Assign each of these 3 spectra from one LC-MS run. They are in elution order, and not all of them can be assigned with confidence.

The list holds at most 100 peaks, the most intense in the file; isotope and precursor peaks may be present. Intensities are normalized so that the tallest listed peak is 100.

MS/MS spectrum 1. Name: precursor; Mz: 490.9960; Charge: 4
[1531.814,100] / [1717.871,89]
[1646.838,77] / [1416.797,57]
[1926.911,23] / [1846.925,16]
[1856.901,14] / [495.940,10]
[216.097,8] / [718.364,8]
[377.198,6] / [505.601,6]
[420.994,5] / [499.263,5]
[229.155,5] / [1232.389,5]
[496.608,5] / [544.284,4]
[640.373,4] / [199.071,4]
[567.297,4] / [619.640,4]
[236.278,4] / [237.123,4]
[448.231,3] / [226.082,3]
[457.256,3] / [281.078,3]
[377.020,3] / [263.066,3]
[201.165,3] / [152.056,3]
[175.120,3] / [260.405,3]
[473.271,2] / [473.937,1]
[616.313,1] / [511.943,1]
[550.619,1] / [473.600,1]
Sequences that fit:
1. NEADN(+0.98)GLRNTRGTIAMAR (moderate)
2. NEADNGLRN(+0.98)TRGTIAMAR (very low)
Observed mass: 1959.955 Da
Ion assignments for the leading candidate:
175.12 y1
216.10 a2
226.08 b2-H2O
377.20 y3
448.23 y4
544.28 y5-NH3
616.31 y17³⁺
1416.80 y13
1531.81 y14
1646.84 y15
1717.87 y16
1846.93 y17

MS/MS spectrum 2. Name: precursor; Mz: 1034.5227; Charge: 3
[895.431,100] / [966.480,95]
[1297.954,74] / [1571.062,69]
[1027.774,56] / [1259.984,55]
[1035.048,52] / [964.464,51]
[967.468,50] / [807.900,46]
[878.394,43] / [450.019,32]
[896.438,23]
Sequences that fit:
1. STSQHRGLEITTPGM(+15.99)TLTPNSYFINYR via the M+1 peak (very low)
Observed mass: 3100.546 Da (M+1 peak)
Ion assignments:
895.43 y15²⁺
964.46 b18²⁺

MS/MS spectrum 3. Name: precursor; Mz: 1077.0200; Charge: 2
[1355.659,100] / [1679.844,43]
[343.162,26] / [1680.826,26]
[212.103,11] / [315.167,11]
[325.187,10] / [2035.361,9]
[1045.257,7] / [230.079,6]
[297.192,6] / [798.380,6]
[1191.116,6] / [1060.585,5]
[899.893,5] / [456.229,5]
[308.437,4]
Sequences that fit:
1. (+43.01)-GEIMPNIPQMSAFWYAVR (very low)
Observed mass: 2152.025 Da
Ion assignments:
212.10 internal PN
230.08 b2
315.17 a3
325.19 internal PNI
343.16 b3
456.23 internal IMPN
798.38 b7
1355.66 y11
1679.84 y14

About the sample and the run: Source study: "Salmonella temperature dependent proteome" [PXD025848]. Taxon: Salmonella enterica subsp. enterica serovar Typhimurium str. 14028S. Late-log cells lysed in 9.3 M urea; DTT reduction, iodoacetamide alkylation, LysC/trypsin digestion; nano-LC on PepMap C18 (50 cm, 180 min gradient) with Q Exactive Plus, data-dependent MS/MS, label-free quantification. Recorded for this sample: strain: 14028s (NCTC 12023); genotype: wild type; material: whole cell lysate; treatment: growth temperature 20 °C; medium: LB medium. Peptides were generated by digestion with trypsin.